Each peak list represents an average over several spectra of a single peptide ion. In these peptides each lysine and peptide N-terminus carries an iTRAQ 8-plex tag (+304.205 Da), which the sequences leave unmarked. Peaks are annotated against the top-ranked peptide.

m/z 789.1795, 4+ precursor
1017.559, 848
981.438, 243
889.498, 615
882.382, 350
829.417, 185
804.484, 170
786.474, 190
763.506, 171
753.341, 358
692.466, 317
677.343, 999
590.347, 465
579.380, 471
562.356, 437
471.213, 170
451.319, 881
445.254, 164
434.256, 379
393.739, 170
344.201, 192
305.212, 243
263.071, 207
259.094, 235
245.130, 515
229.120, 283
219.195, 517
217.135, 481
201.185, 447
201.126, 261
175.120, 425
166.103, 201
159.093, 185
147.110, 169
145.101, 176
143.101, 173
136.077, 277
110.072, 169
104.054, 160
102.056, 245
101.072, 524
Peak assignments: y1 +K at 451.32 | y2 +Q at 579.38 | y3 +I at 692.47 | y4 +A at 763.51 | b1 +E at 434.26 | b3 +QD at 677.34 | b5 +LV at 889.50 | b6 +Q at 1017.56 | y2-NH3 at 562.36 | int PFV at 344.20 | immonium Q at 101.07 | immonium E at 102.06 | immonium M at 104.05 | intact tag at 305.21
Plausible peptides:
  EQDLVQPFVEGLADIVDM[+15.9949]AAIQK - probable, 90%
Modified residues: oxidation on M18
Chemical formula: C126[13C]14H229N33[15N]2O44S
Theoretical neutral mass: 3152.6889 Da
Bond coverage: 8 of 22
Protein's organism: Escherichia coli
Order not shown by the fragments: Q2-D3, L4-V5, P7-A19

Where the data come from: Species: Escherichia coli. The fragmentation method was HCD.